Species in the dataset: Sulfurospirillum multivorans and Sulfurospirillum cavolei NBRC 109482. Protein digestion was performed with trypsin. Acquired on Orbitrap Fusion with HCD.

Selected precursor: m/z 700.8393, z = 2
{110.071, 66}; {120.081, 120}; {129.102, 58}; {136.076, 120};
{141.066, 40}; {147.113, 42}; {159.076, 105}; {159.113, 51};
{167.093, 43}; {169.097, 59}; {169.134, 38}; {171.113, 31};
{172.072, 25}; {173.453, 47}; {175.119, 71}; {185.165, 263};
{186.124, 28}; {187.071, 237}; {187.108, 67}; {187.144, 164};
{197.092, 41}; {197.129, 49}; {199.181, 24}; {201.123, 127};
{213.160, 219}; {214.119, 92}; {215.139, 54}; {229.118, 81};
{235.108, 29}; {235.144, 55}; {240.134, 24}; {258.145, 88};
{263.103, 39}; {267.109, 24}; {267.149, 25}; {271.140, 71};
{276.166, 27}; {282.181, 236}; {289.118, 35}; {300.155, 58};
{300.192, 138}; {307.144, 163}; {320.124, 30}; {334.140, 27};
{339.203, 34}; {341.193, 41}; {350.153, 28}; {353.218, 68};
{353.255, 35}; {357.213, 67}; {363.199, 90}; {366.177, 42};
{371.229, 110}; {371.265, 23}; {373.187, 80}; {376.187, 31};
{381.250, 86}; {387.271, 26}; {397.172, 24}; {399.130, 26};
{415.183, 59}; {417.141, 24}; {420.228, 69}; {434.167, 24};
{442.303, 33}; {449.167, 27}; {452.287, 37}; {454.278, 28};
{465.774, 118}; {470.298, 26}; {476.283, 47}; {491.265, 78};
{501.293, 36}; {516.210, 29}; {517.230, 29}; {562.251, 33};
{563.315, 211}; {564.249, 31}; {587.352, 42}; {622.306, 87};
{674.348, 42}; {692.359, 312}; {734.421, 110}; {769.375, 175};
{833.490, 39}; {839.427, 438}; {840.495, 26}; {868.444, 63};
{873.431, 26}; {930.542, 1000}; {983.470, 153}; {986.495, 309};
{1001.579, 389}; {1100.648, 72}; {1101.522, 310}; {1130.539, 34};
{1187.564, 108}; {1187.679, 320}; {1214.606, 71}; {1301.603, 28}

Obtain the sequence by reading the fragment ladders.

From precursor m/z 700.8393 and charge 2+, the neutral mass comes to 1399.664 Da.

y series read C-terminus first; origin at water plus a proton (19.018):
y1 175.119: +156.101 = R
y2 276.166: +101.047 = T
y3 363.199: +87.033 = S
y4 476.283: +113.084 = L/I
y5 563.315: +87.032 = S
y6 692.359: +129.044 = E
y7 839.427: +147.068 = F
y8 986.495: +147.068 = F
y9 1101.522: +115.027 = D
y10 1214.606: +113.084 = L/I
Delta mass, final y ion to intact peptide (MH+): 186.07 = a gap that fits W, or A + D, or E + G (order open)

The b ions, taken from the N-terminus, build up from a proton (1.007):
b? 187.071: +186.064 = a gap that fits W, or A + D, or E + G (order open)
b? 300.155: +113.084 = L/I
b? 415.183: +115.028 = D
b? 562.251: +147.068 = F

The steps fix {186.064}LDFFESLSTR, where a mass stands for residues that they leave open. L = Leu or Ile.

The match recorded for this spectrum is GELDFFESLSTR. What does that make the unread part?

- GE: calculated 186.064, observed 186.064
Total: 1399.662 Da calculated, 1399.664 Da from the precursor.

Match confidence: almost certain
Interpreted peaks: Imm-F at 120.081; a2 at 159.076; y1 at 175.119; b2 at 187.071; y2 at 276.166; b3 at 300.155; y3 at 363.199; internal LDF at 376.187; b4-H2O at 397.172; b4 at 415.183; y4 at 476.283; b5 at 562.251; y5 at 563.315; y6-H2O at 674.348; y6 at 692.359; y7 at 839.427; y8 at 986.495; y9 at 1101.522; y10 at 1214.606
Probably co-isolated: VLSVAPVFAEVIR, charge 2, m/z 700.42; its peaks: b2 at 213.160; b3 at 300.192; y3 at 387.271; b5 at 470.298; y5 at 587.352; y6 at 734.421; y7 at 833.490; y8 at 930.542; y9 at 1001.579; y10 at 1100.648; y11 at 1187.679